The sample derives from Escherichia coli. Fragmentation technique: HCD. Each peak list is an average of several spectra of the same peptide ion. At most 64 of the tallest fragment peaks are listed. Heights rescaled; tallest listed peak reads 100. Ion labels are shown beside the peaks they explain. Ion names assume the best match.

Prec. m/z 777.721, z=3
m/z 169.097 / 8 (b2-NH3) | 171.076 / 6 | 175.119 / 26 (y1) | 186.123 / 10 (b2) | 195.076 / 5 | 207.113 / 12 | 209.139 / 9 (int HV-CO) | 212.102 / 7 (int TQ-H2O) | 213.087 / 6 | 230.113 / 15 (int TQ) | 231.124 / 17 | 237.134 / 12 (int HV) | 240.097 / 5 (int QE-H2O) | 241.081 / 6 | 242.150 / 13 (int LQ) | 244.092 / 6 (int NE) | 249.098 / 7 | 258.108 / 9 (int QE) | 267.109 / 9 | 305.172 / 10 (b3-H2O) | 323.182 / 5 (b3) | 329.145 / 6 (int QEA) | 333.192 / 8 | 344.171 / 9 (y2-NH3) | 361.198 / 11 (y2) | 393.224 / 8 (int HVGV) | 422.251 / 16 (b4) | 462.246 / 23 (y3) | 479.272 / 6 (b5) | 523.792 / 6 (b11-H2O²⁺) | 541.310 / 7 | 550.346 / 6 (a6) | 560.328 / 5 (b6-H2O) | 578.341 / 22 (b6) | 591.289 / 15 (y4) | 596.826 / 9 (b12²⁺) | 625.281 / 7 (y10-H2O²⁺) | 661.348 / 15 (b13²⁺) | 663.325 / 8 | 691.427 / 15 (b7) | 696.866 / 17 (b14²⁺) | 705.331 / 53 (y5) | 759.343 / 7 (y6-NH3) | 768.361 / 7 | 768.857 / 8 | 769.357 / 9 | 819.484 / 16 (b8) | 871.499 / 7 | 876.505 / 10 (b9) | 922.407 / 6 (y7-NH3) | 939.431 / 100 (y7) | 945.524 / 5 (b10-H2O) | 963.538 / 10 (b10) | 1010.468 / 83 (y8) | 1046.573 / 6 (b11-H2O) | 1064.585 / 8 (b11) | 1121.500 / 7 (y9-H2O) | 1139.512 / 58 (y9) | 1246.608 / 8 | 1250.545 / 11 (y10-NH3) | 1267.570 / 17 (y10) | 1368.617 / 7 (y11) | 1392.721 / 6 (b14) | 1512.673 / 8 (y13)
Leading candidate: GKHVGVLQGSTQEAYANETWR (prob. 99%)
Molecular formula: C101H155N31O33; Monoisotopic mass: 2330.1404 Da; Matched intensity: 85%; Cleavages seen: 18 of 20; Species: Escherichia coli; Order taken from the database: G1-K2, Y15-A16